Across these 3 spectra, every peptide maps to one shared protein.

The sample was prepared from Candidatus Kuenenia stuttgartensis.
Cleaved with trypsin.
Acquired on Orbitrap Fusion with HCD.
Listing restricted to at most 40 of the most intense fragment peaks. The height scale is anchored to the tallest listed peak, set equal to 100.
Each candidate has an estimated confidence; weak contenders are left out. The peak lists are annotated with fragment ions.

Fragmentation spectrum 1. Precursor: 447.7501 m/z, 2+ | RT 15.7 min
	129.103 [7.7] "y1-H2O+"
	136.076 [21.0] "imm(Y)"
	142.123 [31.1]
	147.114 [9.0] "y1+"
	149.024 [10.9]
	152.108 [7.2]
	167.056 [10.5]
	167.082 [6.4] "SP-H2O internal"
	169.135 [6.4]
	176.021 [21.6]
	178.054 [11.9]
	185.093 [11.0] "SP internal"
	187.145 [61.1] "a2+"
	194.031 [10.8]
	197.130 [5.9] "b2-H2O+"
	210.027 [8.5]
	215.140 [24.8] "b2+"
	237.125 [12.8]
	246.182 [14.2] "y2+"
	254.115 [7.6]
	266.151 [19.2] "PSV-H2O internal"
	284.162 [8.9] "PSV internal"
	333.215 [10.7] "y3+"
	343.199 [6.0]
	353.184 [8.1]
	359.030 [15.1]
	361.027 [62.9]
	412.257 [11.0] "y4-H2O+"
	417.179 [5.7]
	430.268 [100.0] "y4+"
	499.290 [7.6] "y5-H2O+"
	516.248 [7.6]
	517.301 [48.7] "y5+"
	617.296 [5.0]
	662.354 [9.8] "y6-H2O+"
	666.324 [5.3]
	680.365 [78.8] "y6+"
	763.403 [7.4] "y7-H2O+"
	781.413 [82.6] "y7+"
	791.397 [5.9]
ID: ITYSPSVK
How sure: almost certain, 99%

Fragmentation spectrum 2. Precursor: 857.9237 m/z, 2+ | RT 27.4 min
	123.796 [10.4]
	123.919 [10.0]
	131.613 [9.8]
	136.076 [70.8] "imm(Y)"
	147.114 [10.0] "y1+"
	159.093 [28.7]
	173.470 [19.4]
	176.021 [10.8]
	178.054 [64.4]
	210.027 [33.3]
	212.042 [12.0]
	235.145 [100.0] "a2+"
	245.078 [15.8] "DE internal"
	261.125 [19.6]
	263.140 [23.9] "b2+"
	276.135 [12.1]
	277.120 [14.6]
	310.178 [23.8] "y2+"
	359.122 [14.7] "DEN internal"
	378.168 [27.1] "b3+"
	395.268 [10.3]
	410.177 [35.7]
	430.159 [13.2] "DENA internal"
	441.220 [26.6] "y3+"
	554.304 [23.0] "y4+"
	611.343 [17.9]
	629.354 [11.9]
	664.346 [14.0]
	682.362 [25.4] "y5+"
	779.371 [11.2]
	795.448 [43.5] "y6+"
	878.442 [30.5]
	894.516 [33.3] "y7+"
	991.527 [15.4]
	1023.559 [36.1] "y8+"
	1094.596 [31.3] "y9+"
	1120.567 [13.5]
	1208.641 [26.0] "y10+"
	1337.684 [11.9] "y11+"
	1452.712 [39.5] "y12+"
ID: YVDENAEVIQIMYK
How sure: almost certain, 99%

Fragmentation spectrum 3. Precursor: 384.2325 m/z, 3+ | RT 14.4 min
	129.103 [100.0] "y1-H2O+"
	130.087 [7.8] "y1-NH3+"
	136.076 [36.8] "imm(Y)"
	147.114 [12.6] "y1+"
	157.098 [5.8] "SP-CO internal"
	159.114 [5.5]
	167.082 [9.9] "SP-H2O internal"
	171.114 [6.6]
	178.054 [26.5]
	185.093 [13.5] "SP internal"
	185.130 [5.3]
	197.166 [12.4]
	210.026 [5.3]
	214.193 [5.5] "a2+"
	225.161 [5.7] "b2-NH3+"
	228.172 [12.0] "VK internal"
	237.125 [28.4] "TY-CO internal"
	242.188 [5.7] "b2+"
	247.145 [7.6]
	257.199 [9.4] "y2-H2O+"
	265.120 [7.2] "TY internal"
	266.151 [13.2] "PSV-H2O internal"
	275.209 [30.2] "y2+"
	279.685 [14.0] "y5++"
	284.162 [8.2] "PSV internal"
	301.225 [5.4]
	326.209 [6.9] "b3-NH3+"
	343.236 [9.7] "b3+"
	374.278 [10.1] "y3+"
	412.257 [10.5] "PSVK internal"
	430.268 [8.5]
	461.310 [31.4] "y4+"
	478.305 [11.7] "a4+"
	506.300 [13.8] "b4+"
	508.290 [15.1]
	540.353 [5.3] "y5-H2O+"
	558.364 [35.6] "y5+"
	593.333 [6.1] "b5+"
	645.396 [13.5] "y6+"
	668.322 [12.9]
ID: KITYSPSVKK
How sure: almost certain, 99%

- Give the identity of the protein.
  Hemerythrin HHE cation binding domain protein (KsCSTR_40340, Q1Q7N9, Kuenenia stuttgartiensis).

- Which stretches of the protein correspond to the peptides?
  KITYSPSVKK (86-95), ITYSPSVK (87-94), YVDENAEVIQIMYK (154-167).

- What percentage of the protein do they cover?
  9% (24 of 265 residues).